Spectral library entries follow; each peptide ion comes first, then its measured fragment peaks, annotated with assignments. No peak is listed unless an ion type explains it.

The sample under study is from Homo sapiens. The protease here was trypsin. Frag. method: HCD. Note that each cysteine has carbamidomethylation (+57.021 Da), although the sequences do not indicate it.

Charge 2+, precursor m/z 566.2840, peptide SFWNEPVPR
102.056|8% Imm-E;120.081|46% Imm-F;159.092|92% Imm-W;175.119|17% y1;207.113|90% a2;
235.107|16% b2;255.146|9% y2-NH3;272.172|37% y2;301.130|12% int WN;440.721|12% y7-NH3(2+);
468.294|100% y4;597.336|26% y5;694.352|11% y6-NH3;711.381|63% y6;897.459|69% y7
Posterior probability: 99%

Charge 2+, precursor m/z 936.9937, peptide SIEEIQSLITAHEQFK
147.113|10% y1;173.129|54% a2;201.124|51% b2;242.151|8% int IQ;259.093|41% int EE;
294.181|14% y2;330.166|35% b3;354.167|7% int IEE-H2O;372.177|19% int IEE;431.213|8% a4;
441.198|17% b4-H2O;459.209|100% b4;544.298|13% a5;551.283|17% y4;554.282|17% b5-H2O;
572.293|24% b5;642.833|9% y11-NH3(2+);688.343|36% y5;700.355|7% b6;707.889|18% y12(2+);
759.378|32% y6;769.374|10% b7-H2O;772.410|12% y13(2+);787.390|8% b7;836.933|24% y14(2+);
860.427|76% y7;882.454|10% b8-H2O;927.991|9% precursor-H2O(2+);973.511|68% y8;1086.596|35% y9;
1155.614|6% y10-H2O;1173.628|88% y10;1283.688|12% y11-H2O;1284.661|41% y11-NH3;1301.687|71% y11;
1414.768|26% y12;1543.821|10% y13
Posterior probability: 99%